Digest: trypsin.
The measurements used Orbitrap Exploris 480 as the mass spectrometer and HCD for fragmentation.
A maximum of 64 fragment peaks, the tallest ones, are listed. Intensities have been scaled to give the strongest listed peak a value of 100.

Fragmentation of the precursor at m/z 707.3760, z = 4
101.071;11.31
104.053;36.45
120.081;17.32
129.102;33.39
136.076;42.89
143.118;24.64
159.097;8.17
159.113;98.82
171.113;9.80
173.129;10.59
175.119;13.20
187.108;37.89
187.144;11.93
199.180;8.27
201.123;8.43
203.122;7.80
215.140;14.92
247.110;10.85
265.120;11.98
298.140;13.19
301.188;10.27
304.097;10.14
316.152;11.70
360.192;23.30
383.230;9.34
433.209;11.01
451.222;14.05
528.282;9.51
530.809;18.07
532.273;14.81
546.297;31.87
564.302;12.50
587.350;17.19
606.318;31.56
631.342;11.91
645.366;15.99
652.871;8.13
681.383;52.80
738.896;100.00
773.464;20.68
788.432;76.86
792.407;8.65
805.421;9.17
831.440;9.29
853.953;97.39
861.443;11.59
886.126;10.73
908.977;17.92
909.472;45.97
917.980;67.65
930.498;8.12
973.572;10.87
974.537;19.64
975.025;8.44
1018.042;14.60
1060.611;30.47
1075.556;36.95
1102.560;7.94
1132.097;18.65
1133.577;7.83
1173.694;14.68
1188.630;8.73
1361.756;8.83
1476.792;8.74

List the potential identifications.
SVYTLIDSIQMVDGMISTVKVNKER
Confidence in the match: confident
Alternative assignments: none found

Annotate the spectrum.
175.119 (y1), 546.297 (y4), 645.366 (y5), 773.464 (y6), 973.572 (y8), 1060.611 (y9), 530.809 (y9^2+), 1173.694 (y10), 587.350 (y10^2+), 652.871 (y11^2+), 1361.756 (y12), 681.383 (y12^2+), 1476.792 (y13), 738.896 (y13^2+), 788.432 (y14^2+), 853.953 (y15^2+), 917.980 (y16^2+), 974.537 (y17^2+), 1018.042 (y18^2+), 1075.556 (y19^2+), 1132.097 (y20^2+), 1188.630 (y21^2+), 187.108 (b2), 451.222 (b4), 564.302 (b5), 792.407 (b7), 528.282 (y4-18), 908.977 (y16-18^2+), 909.472 (y16-17^2+), 433.209 (b4-18), 861.443 (b8-18), 159.113 (a2), 173.129 (SI-28 internal), 187.144 (TL-28 internal), 201.123 (SI internal), 215.140 (TL internal), 247.110 (YT-18 internal), 265.120 (YT internal), 298.140 (IDS-18 internal), 304.097 (DGM internal), 316.152 (IDS internal), 101.071 (immonium Q), 104.053 (immonium M), 136.076 (immonium Y)

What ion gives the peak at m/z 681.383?
The ion observed at m/z 681.383 is y12^2+. It represents the last 12 residues (GMISTVKVNKER), charge 2+.